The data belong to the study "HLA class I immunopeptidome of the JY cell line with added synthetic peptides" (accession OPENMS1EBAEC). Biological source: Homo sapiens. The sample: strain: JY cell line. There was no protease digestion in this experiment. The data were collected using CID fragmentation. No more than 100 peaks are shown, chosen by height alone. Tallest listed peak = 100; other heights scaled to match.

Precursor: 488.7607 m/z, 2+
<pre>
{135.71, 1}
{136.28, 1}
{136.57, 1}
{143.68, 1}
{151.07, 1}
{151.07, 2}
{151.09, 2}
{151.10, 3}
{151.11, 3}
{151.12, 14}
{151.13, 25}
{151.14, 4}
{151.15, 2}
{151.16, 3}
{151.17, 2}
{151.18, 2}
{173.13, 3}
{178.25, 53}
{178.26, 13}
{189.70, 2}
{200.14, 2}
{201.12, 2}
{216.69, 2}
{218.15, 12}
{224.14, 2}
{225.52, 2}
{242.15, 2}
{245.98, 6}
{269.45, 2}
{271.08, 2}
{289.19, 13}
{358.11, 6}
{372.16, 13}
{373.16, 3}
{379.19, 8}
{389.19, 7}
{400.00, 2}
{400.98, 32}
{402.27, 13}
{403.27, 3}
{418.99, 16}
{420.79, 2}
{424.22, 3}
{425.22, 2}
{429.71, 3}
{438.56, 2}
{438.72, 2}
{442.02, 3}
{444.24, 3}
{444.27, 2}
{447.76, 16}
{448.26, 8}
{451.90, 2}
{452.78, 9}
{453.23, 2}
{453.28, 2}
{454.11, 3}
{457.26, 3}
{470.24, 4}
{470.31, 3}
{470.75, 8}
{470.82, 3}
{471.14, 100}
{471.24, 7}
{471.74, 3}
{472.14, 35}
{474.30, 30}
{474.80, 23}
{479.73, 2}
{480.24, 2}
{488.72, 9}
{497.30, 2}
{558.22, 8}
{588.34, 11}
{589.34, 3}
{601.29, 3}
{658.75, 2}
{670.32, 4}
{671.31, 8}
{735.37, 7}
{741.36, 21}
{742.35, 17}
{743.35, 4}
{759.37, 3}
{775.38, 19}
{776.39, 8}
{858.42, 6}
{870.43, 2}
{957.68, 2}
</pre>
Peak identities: y2 +KA = 218.15 | y3 +A = 289.19 | y4 +I = 402.27 | y6 +GE = 588.34 | y7 +M[Oxidation] = 735.37 | b2 +QL = 242.15 | b7 = 759.37 | b8 2+ +K = 444.24 | y2-H2O = 200.14 | y2-NH3 = 201.12 | b2-H2O = 224.14 | b3-NH3 = 372.16 | b5-NH3 = 558.22 | b6-H2O = 670.32 | b6-NH3 = 671.31 | b7-H2O = 741.36 | b7-NH3 = 742.35 | b8-NH3 = 870.43 | p-NH3 2+ = 480.24 | y4 iso1 = 403.27 | y6 iso1 = 589.34 | b7-NH3 iso1 = 743.35
Proposed peptide: QLM[Oxidation]GEIAKA - firm, 99%
Mods: oxidation on M3
Formula: C41H73N11O14S
Bond coverage: 6 of 8
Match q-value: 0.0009
Species: Homo sapiens
Order taken from the database: Q1-L2, G4-E5